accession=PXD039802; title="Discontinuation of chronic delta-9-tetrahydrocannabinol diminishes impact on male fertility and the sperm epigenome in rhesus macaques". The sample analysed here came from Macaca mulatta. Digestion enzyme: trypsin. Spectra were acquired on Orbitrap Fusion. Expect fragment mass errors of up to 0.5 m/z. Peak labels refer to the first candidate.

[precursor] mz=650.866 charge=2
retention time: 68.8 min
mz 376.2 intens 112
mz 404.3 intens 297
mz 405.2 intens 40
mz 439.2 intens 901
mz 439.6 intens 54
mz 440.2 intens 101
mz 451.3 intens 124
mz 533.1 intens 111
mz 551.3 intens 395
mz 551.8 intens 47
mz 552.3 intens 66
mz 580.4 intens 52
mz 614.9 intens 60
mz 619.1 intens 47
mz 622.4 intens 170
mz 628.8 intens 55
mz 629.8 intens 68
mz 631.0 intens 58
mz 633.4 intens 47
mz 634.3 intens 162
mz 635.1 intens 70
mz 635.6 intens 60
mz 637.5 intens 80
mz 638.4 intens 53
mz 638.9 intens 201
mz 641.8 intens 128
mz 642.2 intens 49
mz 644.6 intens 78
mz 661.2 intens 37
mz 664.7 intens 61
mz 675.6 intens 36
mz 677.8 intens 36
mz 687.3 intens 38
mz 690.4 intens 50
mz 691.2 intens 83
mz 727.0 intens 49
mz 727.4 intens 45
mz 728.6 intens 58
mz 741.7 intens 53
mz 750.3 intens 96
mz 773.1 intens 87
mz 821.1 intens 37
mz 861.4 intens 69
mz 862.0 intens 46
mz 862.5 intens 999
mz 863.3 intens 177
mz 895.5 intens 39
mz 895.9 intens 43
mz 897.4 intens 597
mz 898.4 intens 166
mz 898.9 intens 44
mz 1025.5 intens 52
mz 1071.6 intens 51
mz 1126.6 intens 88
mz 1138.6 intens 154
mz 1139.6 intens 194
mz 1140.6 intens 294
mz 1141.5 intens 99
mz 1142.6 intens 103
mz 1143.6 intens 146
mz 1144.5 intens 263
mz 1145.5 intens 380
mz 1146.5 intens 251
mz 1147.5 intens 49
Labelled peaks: y3 (439.2); y6 (750.3); y7 (897.4); b1 (404.3); b2 (551.3); b5 (862.5); b6 (1025.5); b7 (1126.6); y5-NH3 (634.3); a1 (376.2); a3 (622.4); prec-H2O^2 (641.8); b1+i (405.2); b5+i (863.3); y7+i (898.4)
Proposed peptide: [TMTpro]-VFVPDYTR (0.95)
Matched intensity: 50%
Bond coverage: 5 of 7
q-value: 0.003
Order taken from the database: V3-D5